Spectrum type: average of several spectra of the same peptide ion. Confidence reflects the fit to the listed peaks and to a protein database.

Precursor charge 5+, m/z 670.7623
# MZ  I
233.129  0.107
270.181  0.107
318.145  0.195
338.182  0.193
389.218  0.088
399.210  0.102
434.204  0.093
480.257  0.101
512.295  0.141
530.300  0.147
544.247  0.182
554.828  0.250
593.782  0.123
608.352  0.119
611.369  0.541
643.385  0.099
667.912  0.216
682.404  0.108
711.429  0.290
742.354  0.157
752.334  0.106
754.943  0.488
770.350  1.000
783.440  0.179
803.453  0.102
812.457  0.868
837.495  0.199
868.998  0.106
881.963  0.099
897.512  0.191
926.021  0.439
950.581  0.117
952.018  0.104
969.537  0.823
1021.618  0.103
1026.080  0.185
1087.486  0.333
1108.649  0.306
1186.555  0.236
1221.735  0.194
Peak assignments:
internal GVL: 270.18
internal PYG: 318.15
b3: 338.18
b8++: 434.20
y4: 480.26
internal PYGVL: 530.30
b10++: 544.25
y10++: 554.83
b11++: 593.78
y5: 608.35
y11++: 611.37
internal PYGVLL: 643.39
y12++: 667.91
y13++: 711.43
a7: 742.35
b7-H2O: 752.33
y14++: 754.94
b7: 770.35
y15-H2O++: 803.45
y15++: 812.46
y7: 837.50
y16++: 869.00
y17++: 897.51
y18++: 926.02
y8: 950.58
y19++: 969.54
y9: 1021.62
y20++: 1026.08
b10: 1087.49
y10: 1108.65
b11: 1186.56
y11: 1221.74
Interpretation: SHLMSDVPYGVLLSGGLDSSIISAITKKYAAR - confident
PTMs: none
Elemental formula: C149H245N39O46S
Monoisotopic mass: 3348.7752 Da
Backbone bonds with an ion: 21 of 31
Residues whose order the peaks leave open: S1-L3, M4-V7, Y9-G10, T26-K27, Y29-R32

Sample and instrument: Biological source: Escherichia coli. Note that fragmentation was by HCD.